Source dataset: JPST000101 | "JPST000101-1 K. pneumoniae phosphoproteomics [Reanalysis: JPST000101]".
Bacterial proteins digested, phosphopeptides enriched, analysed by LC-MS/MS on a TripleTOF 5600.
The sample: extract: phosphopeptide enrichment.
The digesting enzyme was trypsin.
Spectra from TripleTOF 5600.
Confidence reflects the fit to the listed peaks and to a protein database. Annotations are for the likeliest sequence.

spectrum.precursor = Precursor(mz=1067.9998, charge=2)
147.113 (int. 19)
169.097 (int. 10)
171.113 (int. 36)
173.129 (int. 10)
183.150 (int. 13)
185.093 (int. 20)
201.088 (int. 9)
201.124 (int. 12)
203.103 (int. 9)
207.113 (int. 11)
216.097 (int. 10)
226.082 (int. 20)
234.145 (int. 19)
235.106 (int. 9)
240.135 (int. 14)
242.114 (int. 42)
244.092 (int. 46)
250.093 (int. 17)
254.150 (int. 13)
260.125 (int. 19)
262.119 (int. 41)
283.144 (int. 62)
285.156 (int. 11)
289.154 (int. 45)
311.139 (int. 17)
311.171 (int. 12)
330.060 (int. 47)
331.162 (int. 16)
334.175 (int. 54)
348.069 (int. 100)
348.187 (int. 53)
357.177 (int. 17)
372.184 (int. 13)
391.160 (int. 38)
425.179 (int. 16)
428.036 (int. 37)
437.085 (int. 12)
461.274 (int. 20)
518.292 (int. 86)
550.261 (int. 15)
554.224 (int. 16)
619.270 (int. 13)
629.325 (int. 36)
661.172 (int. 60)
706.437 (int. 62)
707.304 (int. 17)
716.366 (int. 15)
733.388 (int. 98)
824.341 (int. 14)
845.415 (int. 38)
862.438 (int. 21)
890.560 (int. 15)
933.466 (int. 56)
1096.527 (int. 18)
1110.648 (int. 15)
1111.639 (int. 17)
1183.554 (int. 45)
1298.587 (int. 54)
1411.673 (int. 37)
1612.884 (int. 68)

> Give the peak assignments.
y7 733.388, y5 518.292, int(YF-CO) 283.144, y9 933.466, y12 1298.587, b3 334.175, y3 348.187, int(NE) 244.092, y11 1183.554, int(FN) 262.119, int(FNE) 391.160, y13 1411.673, b2 171.113, y6-NH3 629.325, y8 862.438, int(NE-H2O) 226.082, y4 461.274, y2 234.145, y1 147.113, y10 1096.527, int(YF) 311.139, b6-NH3 707.304, int(NEL) 357.177, y3-NH3 331.162, int(YFNE) 554.224, y7-NH3 716.366, int(GLN) 285.156, int(AY-CO) 207.113, int(SQ) 216.097, int(AY) 235.106, int(AE) 201.088

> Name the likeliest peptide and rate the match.
VAYFNELDSYAESQGLNSK 99%

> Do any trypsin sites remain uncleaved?
No, none.